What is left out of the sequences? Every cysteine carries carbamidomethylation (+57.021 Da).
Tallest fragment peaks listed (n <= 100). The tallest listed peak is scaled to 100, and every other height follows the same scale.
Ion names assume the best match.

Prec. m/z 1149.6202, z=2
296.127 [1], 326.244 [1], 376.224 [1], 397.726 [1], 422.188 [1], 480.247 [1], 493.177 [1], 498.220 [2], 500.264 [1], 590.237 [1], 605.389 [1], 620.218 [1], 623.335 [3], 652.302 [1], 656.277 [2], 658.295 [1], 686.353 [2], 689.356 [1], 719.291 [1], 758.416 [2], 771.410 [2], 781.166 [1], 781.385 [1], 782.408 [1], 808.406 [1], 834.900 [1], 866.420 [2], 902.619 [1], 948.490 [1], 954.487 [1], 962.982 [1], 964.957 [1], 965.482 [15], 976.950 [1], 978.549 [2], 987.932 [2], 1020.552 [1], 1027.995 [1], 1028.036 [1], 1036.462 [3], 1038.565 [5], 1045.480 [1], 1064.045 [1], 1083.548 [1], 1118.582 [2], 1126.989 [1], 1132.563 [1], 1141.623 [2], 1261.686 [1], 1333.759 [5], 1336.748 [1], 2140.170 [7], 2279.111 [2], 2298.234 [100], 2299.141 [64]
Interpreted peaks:
480.247,y4
771.410,y7
1038.565,y10
1333.759,y13
978.549,y19^2+
2140.170,y21
656.277,b7
866.420,b9
965.482,b10
1020.552,y10-H2O
2298.234,precursor
Call: ASPSPTDPIVPVVPIGPPPTGFR, probability 90%
Mods: none
Formula: C107H168N26O30
Precursor mass error: -7.0 ppm
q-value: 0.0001
Source protein: Pyruvate carboxylase, mitochondrial (PC, Q29RK2)
Protein's organism: Bos taurus
Precursor neutral mass: 2297.226 Da
Order not fixed by the main ion series: A1-S2, P3-S4, P5-D7, P8-I9, P11-V13, P14-G16, T20-R23

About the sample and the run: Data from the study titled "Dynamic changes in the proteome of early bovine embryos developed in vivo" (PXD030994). The sample derives from Bos taurus. Enzymatic digestion was performed using trypsin. The spectra were recorded on timsTOF Pro.